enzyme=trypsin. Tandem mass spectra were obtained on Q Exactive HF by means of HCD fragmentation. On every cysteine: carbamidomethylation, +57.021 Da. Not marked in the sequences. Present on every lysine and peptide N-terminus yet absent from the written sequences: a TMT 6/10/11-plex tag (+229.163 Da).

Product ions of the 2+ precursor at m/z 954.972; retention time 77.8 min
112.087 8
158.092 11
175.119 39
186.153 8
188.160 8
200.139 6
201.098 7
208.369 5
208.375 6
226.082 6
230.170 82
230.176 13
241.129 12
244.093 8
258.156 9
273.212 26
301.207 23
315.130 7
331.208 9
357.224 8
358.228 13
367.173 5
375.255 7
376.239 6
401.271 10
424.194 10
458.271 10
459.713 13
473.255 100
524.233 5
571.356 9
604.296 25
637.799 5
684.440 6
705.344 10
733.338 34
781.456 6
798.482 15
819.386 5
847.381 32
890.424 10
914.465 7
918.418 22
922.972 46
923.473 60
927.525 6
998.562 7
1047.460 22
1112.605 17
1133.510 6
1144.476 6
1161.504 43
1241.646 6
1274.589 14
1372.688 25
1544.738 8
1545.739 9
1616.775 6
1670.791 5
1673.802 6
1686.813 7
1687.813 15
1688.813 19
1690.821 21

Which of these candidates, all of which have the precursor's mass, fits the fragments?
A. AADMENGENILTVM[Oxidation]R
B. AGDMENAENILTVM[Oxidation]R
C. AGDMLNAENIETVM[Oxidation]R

B, peptide AGDMENAENILTVM[Oxidation]R. Number of matched b and y ions: 6 for A, 11 for B and 5 for C.

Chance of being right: 0.99
Fragment ions: 112.087 [R-NH3 immonium] | 158.092 [y1-NH3] | 175.119 [y1] | 226.082 [int EN-H2O] | 230.170 [whole tag] | 244.093 [int EN] | 258.156 [y2-CH4SO] | 273.212 [a1] | 301.207 [b1] | 315.130 [int ENA] | 357.224 [y3-CH4SO] | 358.228 [b2] | 458.271 [y4-CH4SO] | 473.255 [b3] | 571.356 [y5-CH4SO] | 604.296 [b4] | 684.440 [y6-CH4SO] | 705.344 [a5] | 733.338 [b5] | 798.482 [y7-CH4SO] | 819.386 [a6] | 847.381 [b6] | 890.424 [a7] | 918.418 [b7] | 922.972 [prec-CH4SO²⁺] | 923.473 [prec-CH4SO²⁺ isotope] | 927.525 [y8-CH4SO] | 998.562 [y9-CH4SO] | 1047.460 [b8] | 1112.605 [y10-CH4SO] | 1133.510 [a9] | 1144.476 [b9-NH3] | 1161.504 [b9] | 1241.646 [y11-CH4SO] | 1274.589 [b10] | 1372.688 [y12-CH4SO] | 1544.738 [y14-CH4SO] | 1545.739 [y14-CH4SO isotope]